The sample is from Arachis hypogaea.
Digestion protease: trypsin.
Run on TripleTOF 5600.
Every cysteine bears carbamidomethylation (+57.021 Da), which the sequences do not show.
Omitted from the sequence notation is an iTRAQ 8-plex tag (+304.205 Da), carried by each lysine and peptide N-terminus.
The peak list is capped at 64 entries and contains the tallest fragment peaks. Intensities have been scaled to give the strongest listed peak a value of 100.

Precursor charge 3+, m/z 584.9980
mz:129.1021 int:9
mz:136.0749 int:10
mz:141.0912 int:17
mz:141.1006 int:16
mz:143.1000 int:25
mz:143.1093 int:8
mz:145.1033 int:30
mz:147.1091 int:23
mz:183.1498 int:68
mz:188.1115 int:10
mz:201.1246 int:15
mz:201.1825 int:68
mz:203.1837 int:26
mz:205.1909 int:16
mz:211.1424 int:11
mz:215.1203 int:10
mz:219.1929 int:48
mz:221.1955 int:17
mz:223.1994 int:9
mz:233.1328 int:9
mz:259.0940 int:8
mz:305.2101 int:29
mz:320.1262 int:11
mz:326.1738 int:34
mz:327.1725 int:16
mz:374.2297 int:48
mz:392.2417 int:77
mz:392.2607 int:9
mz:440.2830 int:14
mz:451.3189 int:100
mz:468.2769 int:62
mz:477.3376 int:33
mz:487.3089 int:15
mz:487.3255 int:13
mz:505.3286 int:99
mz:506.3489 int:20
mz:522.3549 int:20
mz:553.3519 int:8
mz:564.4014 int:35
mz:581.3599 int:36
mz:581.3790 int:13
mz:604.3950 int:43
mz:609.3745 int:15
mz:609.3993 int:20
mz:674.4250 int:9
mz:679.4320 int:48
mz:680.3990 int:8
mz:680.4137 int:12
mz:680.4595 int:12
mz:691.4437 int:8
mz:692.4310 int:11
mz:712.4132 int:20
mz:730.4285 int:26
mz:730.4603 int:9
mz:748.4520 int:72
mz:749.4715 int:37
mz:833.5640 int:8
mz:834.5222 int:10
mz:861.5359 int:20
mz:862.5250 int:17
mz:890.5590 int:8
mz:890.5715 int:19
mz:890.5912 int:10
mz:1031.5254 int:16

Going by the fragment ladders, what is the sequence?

Precursor m/z 584.9980, charge 3+, neutral mass 1751.972 Da.

Reading the y ions from the C-terminus, with water plus a proton (19.018) as the start:
y1 451.3189: +432.3011 = K(+304.21)
y2 522.3549: +71.0360 = A
y3 609.3993: +87.0444 = S
How far from the last y ion to MH+? 1143.58 = a gap of unknown composition

We read the b series from the N-terminus, starting from a proton (1.007):
b1 468.2769: +467.2696 = Y with the terminal +304.21
b2 581.3599: +113.0830 = L/I
b3 712.4132: +131.0533 = M
b(n) 1031.5254: +319.1122 = a gap of unknown composition

The complement of y 609.3993 lies 113.06 from b 1031.5254: L/I

What the steps support is YLM(319.1122 Da)LSAK; they leave the rest open. L = Leu or Ile.

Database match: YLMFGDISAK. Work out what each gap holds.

FGD accounts for the 319.1122 gap (calc. 319.117).
Whole peptide: calculated 1751.974 Da, measured 1751.972.

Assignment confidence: 99%
Peak annotations: 136.0749 [Imm-Y], 320.1262 [internal-FGD], 440.2830 [a1+], 451.3189 [y1+], 468.2769 [b1+], 505.3286 [y2-NH3+], 522.3549 [y2+], 581.3599 [b2+], 609.3993 [y3+], 712.4132 [b3+], 1031.5254 [b6+]
Probably co-isolated: SLVSGLPIDLK [z=3] - 564.4014 [y2+], 604.3950 [b3+], 679.4320 [y3+], 748.4520 [b5+], 861.5359 [b6+]